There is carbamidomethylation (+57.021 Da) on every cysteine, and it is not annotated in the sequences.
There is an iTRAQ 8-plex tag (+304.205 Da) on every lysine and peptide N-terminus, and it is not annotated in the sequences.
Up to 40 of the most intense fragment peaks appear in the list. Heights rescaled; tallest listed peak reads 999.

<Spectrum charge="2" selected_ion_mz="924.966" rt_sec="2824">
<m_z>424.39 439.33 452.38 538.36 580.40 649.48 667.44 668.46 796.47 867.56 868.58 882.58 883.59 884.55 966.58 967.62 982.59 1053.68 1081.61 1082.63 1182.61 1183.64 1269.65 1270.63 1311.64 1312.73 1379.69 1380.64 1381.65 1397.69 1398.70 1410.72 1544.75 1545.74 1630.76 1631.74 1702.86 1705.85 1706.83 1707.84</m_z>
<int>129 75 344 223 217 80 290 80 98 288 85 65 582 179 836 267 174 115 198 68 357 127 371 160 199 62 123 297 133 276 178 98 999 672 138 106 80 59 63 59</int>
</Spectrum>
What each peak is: 439.33 = y3; 538.36 = y4; 796.47 = y6; 867.56 = y7; 966.58 = y8; 1081.61 = y9; 1182.61 = y10; 1269.65 = y11; 1397.69 = y12; 452.38 = b1; 580.40 = b2; 883.59 = b5; 982.59 = b6; 1053.68 = b7; 1311.64 = b9; 1410.72 = b10; 1379.69 = y12-H2O; 1380.64 = y12-NH3; 424.39 = a1; 667.44 = y5 or b3; 868.58 = y7 iso1; 884.55 = b5 iso1; 967.62 = y8 iso1; 1082.63 = y9 iso1; 1183.64 = y10 iso1; 1270.63 = y11 iso1; 1312.73 = b9 iso1; 1381.65 = y12-NH3 iso1; 1398.70 = y12 iso1
Best hit: FQSTDVAEEVYTR (confidence 0.99)
PTMs: only the fixed ones
Theoretical neutral mass: 1847.9208 Da
Explained intensity: 73%
From protein: Guanine deaminase (Gda, Q9WTT6)
Location: 114-126
Neutral mass: 1847.917 Da
Residues whose order the peaks leave open: Y11-R13

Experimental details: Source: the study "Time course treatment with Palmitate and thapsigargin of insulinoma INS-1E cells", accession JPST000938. The sample was obtained from Rattus rattus. The peptides result from digestion with trypsin. Fragmentation: CID; instrument: LTQ Orbitrap Velos. The fragment scans are low resolution (about ±0.5 m/z).